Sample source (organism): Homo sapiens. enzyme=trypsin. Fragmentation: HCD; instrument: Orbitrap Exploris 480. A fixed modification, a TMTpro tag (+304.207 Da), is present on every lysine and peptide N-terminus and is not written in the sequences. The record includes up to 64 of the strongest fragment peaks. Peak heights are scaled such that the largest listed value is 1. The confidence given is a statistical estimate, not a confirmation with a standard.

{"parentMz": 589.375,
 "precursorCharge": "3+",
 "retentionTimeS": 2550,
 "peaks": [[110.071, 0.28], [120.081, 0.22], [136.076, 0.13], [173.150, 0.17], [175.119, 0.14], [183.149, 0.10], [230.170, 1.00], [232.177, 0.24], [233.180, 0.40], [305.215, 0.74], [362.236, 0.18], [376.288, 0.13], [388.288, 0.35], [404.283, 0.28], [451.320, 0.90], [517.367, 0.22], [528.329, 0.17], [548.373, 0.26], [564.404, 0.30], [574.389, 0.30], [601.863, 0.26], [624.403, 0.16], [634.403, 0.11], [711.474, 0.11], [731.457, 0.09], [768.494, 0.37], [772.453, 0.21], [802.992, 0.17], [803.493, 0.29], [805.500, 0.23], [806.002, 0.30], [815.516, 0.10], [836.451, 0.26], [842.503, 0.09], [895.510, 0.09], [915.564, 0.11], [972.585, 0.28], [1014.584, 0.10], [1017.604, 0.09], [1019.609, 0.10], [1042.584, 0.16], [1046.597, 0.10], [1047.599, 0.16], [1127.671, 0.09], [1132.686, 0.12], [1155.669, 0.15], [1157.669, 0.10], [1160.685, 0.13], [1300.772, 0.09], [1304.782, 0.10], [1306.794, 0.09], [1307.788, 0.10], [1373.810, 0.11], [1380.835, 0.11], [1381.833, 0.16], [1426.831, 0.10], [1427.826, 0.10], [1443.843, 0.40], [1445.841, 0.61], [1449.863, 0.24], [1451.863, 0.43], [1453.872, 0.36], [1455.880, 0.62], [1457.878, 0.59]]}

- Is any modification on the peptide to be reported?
  None to report.

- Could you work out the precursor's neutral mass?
  1765.103 Da = 3 × (m/z − 1.00728).

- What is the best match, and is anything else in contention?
  GKGFGFIK, probability 99%

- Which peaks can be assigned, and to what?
  m/z 120.081: Imm-F
m/z 305.215: cleaved tag
m/z 362.236: b(1)+
m/z 451.320: y(1)+
m/z 528.329: b(5)++
m/z 564.404: y(2)+
m/z 601.863: b(6)++
m/z 711.474: y(3)+
m/z 768.494: y(4)+
m/z 915.564: y(5)+
m/z 972.585: y(6)+